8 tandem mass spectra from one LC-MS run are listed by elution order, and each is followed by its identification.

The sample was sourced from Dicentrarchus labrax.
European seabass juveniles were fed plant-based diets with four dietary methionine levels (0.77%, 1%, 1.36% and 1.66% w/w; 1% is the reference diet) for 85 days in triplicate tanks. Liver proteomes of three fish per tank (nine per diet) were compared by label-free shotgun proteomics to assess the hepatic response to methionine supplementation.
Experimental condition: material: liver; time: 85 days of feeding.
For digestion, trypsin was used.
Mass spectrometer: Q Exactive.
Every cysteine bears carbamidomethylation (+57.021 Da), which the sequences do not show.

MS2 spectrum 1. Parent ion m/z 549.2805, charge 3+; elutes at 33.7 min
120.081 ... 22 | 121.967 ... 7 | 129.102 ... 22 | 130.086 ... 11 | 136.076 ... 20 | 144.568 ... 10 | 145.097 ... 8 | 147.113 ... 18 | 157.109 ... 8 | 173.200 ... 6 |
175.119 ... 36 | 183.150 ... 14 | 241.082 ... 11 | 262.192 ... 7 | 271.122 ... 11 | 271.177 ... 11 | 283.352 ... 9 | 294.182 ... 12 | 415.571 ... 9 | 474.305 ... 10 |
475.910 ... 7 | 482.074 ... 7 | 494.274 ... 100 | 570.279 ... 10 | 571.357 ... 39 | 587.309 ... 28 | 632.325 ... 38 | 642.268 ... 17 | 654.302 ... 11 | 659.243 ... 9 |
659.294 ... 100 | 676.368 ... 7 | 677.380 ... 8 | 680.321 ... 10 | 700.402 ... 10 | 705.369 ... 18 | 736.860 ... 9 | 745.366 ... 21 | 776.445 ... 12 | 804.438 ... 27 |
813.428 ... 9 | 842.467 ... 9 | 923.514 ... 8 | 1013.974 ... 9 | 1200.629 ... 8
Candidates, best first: {"RGVACDMREPSVLR": "probable"}
Modifications: only the fixed ones; Intensity explained: 45%; Bonds covered: 6 of 13
Peak assignments: [(175.119, "y1"), (474.305, "y4"), (571.357, "y5"), (700.402, "y6"), (494.274, "y8^2"), (745.366, "y13^2"), (659.294, "b6"), (157.109, "y1-H2O"), (271.177, "y2-NH3"), (736.860, "y13-NH3^2"), (642.268, "b6-NH3")]

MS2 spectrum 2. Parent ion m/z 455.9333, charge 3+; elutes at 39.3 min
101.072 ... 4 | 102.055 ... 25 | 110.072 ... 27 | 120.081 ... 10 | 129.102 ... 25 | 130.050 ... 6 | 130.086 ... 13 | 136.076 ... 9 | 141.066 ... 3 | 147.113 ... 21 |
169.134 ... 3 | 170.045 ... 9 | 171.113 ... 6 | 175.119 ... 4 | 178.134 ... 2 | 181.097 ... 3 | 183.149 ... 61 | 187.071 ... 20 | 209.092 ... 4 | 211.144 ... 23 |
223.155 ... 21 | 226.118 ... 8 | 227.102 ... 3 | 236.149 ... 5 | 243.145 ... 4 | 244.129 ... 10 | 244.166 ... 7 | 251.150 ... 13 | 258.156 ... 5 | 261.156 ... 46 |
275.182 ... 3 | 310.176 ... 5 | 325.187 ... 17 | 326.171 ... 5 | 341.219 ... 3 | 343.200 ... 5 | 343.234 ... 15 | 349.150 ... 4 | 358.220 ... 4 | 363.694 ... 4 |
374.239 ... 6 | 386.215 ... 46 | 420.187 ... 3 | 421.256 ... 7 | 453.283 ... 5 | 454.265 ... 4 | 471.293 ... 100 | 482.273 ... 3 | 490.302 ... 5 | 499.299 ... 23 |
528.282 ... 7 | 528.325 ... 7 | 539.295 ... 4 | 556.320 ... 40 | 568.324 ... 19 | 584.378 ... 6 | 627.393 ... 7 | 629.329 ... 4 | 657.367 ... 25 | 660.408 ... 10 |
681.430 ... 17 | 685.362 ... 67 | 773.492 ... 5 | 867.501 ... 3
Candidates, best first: {"RTQLGEPIPINK": "confident"}
Modifications: none; Intensity explained: 74%; Bonds covered: 10 of 11; Organism: Dicentrarchus labrax
Peak assignments: [(147.113, "y1"), (261.156, "y2"), (374.239, "y3"), (471.293, "y4"), (236.149, "y4^2"), (584.378, "y5"), (681.430, "y6"), (341.219, "y6^2"), (867.501, "y8"), (258.156, "b2"), (386.215, "b3"), (499.299, "b4"), (556.320, "b5"), (685.362, "b6"), (129.102, "y1-H2O"), (130.086, "y1-NH3"), (243.145, "y2-H2O"), (244.129, "y2-NH3"), (453.283, "y4-H2O"), (454.265, "y4-NH3"), (482.273, "b4-NH3"), (539.295, "b5-NH3"), (358.220, "a3"), (528.325, "a5"), (657.367, "a6"), (171.113, "internal LG"), (183.149, "internal PI-CO"), (187.071, "internal GE"), (209.092, "internal EP-H2O"), (211.144, "internal PI"), (227.102, "internal EP"), (325.187, "internal PIN"), (343.200, "internal TQL"), (101.072, "imm(Q)"), (102.055, "imm(E)")]
Another precursor seems to contribute: HIAVFPVK (2+, m/z 455.78): b2 251.150, y3 343.234, b4 421.256, y4 490.302, b5 568.324, y6 660.408, y7 773.492

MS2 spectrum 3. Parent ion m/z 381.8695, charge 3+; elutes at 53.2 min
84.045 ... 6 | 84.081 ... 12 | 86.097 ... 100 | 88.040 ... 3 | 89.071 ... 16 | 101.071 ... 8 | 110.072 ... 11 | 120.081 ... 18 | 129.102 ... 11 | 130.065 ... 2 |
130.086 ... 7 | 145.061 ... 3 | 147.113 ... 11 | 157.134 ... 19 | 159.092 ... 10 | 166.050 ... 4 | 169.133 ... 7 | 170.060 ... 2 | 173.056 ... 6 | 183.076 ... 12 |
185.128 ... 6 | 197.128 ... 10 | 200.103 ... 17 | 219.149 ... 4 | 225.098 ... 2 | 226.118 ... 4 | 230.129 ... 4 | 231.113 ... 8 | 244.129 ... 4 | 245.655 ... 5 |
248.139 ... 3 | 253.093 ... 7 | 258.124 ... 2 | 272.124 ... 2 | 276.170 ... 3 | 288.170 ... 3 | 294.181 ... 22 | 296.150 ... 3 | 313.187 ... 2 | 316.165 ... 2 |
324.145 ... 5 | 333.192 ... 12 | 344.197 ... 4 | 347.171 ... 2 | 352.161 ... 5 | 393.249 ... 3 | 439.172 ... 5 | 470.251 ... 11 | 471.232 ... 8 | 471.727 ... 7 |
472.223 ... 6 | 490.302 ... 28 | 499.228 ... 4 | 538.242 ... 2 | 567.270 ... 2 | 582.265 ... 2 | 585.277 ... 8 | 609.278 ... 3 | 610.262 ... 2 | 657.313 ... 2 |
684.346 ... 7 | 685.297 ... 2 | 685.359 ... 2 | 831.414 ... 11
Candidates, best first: {"LAQFVDHWK": "confident"}
Modifications: none; Intensity explained: 66%; Bonds covered: 7 of 8; Organism: Dicentrarchus labrax
Peak assignments: [(147.113, "y1"), (333.192, "y2"), (470.251, "y3"), (585.277, "y4"), (684.346, "y5"), (831.414, "y6"), (185.128, "b2"), (313.187, "b3"), (129.102, "y1-H2O"), (130.086, "y1-NH3"), (316.165, "y2-NH3"), (567.270, "y4-H2O"), (471.232, "y7-H2O^2"), (471.727, "y7-NH3^2"), (157.134, "a2"), (200.103, "internal AQ"), (225.098, "internal DH-CO"), (253.093, "internal DH"), (296.150, "internal HW-CO"), (324.145, "internal HW"), (347.171, "internal AQF"), (352.161, "internal VDH"), (439.172, "internal DHW"), (499.228, "internal FVDH"), (538.242, "internal VDHW"), (84.045, "imm(Q-NH3)"), (84.081, "imm(K-NH3)"), (86.097, "imm(L/I)"), (88.040, "imm(D)"), (101.071, "imm(Q)"), (110.072, "imm(H)"), (120.081, "imm(F)"), (159.092, "imm(W)")]

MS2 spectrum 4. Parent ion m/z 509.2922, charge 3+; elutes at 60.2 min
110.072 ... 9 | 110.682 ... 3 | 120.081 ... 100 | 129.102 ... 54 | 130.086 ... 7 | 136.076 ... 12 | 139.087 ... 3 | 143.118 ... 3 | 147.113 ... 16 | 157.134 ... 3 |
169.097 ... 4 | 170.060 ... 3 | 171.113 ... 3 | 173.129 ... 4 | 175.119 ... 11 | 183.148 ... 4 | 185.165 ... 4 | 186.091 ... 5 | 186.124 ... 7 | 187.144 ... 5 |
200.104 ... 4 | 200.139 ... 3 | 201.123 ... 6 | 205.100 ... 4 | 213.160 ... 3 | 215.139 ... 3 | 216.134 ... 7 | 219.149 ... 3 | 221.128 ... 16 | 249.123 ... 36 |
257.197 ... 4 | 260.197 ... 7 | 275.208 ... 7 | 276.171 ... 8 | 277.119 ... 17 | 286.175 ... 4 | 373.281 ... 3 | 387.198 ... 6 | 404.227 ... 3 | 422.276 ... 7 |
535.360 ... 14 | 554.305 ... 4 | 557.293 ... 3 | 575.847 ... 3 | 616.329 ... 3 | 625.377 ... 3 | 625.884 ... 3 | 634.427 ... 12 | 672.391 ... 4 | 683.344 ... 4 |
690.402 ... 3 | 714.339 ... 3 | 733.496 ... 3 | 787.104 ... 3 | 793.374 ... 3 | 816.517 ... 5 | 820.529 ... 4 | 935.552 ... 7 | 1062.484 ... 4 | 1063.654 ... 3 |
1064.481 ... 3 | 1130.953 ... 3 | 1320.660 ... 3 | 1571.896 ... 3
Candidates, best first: {"FEVSKDSVVLFKK": "confident"}
Modifications: none; Intensity explained: 64%; Bonds covered: 11 of 12
Peak assignments: [(147.113, "y1"), (275.208, "y2"), (422.276, "y3"), (535.360, "y4"), (634.427, "y5"), (733.496, "y6"), (820.529, "y7"), (935.552, "y8"), (1063.654, "y9"), (575.847, "y10^2"), (625.377, "y11^2"), (277.119, "b2"), (793.374, "b7"), (129.102, "y1-H2O"), (130.086, "y1-NH3"), (257.197, "y2-H2O"), (249.123, "a2"), (185.165, "internal VL-CO"), (213.160, "internal VL"), (216.134, "internal SK"), (276.171, "internal FK"), (286.175, "internal SVV"), (120.081, "imm(F)"), (625.884, "y11^2 iso1")]

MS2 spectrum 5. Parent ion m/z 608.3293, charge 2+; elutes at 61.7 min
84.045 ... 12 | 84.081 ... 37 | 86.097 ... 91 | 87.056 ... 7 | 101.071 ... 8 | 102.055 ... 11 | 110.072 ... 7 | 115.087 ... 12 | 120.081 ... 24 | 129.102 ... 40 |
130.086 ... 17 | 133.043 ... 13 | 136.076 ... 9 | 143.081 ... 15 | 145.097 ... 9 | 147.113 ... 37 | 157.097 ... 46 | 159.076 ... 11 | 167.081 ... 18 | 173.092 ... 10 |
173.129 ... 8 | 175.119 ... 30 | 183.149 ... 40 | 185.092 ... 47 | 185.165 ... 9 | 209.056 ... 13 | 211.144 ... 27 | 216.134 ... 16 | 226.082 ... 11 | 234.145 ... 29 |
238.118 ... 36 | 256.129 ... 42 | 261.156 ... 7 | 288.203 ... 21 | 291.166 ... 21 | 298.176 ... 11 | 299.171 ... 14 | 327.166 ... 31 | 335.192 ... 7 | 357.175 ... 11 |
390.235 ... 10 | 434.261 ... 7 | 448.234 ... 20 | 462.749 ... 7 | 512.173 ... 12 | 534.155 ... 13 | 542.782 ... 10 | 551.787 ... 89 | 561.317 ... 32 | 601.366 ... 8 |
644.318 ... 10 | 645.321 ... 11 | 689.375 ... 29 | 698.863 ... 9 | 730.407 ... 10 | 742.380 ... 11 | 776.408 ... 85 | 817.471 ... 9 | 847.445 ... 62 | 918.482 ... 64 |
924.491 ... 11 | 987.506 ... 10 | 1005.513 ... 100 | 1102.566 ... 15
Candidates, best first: {"IPSAASQLCLR": "confident"}
Modifications: only the fixed ones; Intensity explained: 68%; Bonds covered: 10 of 10; Organism: Dicentrarchus labrax
Peak assignments: [(175.119, "y1"), (288.203, "y2"), (448.234, "y3"), (561.317, "y4"), (689.375, "y5"), (776.408, "y6"), (847.445, "y7"), (918.482, "y8"), (1005.513, "y9"), (1102.566, "y10"), (551.787, "y10^2"), (211.144, "b2"), (298.176, "b3"), (987.506, "y9-H2O"), (542.782, "y10-H2O^2"), (183.149, "a2"), (115.087, "internal AA-CO"), (143.081, "internal AA"), (157.097, "internal PS-CO"), (159.076, "internal SA"), (167.081, "internal PS-H2O"), (185.092, "internal PS"), (238.118, "internal PSA-H2O"), (256.129, "internal PSA"), (327.166, "internal PSAA"), (84.045, "imm(Q-NH3)"), (86.097, "imm(L/I)"), (101.071, "imm(Q)"), (133.043, "imm(C(cam))")]

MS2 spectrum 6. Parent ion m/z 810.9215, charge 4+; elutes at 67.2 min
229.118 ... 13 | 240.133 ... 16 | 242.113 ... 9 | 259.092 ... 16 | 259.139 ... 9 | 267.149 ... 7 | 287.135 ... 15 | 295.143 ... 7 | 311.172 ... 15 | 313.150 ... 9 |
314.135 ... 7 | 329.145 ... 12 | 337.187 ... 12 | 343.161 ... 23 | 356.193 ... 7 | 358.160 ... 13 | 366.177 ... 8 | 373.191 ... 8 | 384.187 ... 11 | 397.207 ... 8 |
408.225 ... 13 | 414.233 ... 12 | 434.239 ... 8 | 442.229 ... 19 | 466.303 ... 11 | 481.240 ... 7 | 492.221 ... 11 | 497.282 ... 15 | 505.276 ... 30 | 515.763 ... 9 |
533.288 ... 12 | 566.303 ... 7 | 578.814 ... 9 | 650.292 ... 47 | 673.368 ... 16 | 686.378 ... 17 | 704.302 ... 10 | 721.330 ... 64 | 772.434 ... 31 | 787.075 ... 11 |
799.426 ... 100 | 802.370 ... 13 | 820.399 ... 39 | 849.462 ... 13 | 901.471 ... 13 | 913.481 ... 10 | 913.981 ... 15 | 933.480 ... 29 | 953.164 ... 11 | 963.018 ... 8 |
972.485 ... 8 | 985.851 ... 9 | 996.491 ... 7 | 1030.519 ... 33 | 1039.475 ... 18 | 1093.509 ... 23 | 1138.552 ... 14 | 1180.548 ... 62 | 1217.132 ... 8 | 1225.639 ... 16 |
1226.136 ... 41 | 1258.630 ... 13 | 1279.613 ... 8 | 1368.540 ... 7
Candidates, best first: {"SGAAPPPAAAPAVEEVEVPESKPSGVYRPPGAR": "probable"}
Modifications: none; Intensity explained: 43%; Bonds covered: 11 of 32; Organism: Dicentrarchus labrax
Peak assignments: [(497.282, "y5"), (578.814, "y11^2"), (686.378, "y13^2"), (799.426, "y15^2"), (533.288, "y15^3"), (566.303, "y16^3"), (913.481, "y17^2"), (963.018, "y18^2"), (1225.639, "y23^2"), (953.164, "y28^3"), (287.135, "b4"), (384.187, "b5"), (481.240, "b6"), (1217.132, "y23-NH3^2"), (366.177, "b5-H2O"), (259.139, "a4"), (356.193, "a5"), (240.133, "internal AAP"), (242.113, "internal PSG"), (311.172, "internal PAAA"), (314.135, "internal PES"), (337.187, "internal AAPP"), (358.160, "internal VEE"), (397.207, "internal PAVE"), (408.225, "internal PPAAA"), (434.239, "internal PPPAA"), (442.229, "internal PESK"), (505.276, "internal PPPAAA"), (913.981, "y17^2 iso1"), (1226.136, "y23^2 iso1")]

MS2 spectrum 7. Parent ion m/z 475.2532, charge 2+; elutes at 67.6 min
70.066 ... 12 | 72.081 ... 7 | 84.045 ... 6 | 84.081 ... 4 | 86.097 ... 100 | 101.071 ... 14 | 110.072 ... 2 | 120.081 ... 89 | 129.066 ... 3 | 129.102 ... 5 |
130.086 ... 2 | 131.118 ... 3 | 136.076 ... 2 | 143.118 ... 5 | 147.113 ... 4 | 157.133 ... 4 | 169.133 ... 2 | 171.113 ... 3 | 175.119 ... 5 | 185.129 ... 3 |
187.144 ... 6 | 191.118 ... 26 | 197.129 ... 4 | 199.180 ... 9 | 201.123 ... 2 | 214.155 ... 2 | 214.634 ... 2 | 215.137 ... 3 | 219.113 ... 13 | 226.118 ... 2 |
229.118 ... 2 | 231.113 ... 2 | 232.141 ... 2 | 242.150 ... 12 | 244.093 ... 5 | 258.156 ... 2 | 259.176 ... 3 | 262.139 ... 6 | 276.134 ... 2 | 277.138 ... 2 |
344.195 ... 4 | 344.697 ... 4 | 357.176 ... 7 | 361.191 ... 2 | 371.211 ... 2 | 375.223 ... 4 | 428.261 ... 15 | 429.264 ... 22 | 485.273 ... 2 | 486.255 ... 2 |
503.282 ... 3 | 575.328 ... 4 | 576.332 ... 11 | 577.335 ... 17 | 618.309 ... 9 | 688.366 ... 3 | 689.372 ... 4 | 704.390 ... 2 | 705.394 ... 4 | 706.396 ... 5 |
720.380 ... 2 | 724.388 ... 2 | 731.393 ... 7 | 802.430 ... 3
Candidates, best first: {"FAIDQLDK": "confident"}
Modifications: none; Intensity explained: 65%; Bonds covered: 7 of 7
Peak assignments: [(147.113, "y1"), (262.139, "y2"), (375.223, "y3"), (503.282, "y4"), (618.309, "y5"), (731.393, "y6"), (802.430, "y7"), (219.113, "b2"), (688.366, "b6"), (129.102, "y1-H2O"), (130.086, "y1-NH3"), (485.273, "y4-H2O"), (486.255, "y4-NH3"), (191.118, "a2"), (157.133, "internal AI-CO"), (185.129, "internal AI"), (201.123, "internal ID-CO"), (214.155, "internal QL-CO"), (229.118, "internal ID"), (242.150, "internal QL"), (244.093, "internal DQ"), (357.176, "internal IDQ"), (84.045, "imm(Q-NH3)"), (84.081, "imm(K-NH3)"), (86.097, "imm(L/I)"), (101.071, "imm(Q)"), (120.081, "imm(F)")]

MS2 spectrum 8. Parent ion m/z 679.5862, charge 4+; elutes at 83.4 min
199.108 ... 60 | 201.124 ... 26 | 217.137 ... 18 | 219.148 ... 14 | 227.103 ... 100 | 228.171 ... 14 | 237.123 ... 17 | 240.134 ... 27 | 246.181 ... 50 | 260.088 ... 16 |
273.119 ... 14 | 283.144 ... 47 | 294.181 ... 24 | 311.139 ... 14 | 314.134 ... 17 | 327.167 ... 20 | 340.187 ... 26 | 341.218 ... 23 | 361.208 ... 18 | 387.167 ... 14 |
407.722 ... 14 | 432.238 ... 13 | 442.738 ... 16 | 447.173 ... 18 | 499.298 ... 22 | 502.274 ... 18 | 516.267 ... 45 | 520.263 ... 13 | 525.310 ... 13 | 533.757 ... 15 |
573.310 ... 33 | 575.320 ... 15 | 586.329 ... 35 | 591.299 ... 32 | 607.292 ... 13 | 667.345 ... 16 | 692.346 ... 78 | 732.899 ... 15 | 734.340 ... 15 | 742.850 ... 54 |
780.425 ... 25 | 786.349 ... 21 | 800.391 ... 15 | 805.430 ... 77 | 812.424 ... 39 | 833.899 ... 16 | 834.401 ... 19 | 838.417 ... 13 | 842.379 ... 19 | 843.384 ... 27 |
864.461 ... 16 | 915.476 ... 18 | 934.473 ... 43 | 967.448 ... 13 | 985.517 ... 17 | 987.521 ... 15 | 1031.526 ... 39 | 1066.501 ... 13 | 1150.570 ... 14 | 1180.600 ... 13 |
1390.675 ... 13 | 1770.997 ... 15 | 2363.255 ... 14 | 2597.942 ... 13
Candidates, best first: {"KDTSNHFHVFVGDLSPEITTEDVK": "probable"}
Modifications: none; Intensity explained: 47%; Bonds covered: 10 of 23
Peak assignments: [(246.181, "y2"), (361.208, "y3"), (591.299, "y5"), (692.346, "y6"), (805.430, "y7"), (934.473, "y8"), (1031.526, "y9"), (516.267, "y9^2"), (1066.501, "b9"), (533.757, "b9^2"), (607.292, "b10^2"), (742.850, "b13^2"), (228.171, "y2-H2O"), (227.103, "b2-NH3"), (327.167, "b3-H2O"), (734.340, "b13-NH3^2"), (833.899, "b15-H2O^2"), (834.401, "b15-NH3^2"), (201.124, "internal LS"), (314.134, "internal SPE"), (340.187, "internal PEI"), (447.173, "internal TTED")]